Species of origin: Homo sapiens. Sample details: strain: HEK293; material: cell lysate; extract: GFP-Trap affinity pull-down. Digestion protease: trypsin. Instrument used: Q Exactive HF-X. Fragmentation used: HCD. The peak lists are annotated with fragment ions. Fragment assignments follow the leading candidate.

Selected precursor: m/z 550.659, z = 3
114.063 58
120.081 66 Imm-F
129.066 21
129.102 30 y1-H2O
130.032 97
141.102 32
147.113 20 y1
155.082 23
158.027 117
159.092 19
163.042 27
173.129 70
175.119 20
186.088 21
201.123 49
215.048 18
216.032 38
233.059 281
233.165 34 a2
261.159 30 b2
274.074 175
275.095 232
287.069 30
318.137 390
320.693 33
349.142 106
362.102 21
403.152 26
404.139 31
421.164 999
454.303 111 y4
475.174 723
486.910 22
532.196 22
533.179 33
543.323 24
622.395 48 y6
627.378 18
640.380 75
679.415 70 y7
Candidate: LFVEALGQIGPAPPLK
Probability: 0.90
Mods: none
Molecular formula: C79H128N18O20
Explained intensity: 10%
Backbone bonds with an ion: 5 of 15
Species: Homo sapiens
Measured neutral mass: 1648.955 Da
Order not shown by the fragments: L1-F2, V3-I9, P11-A12, P13-L15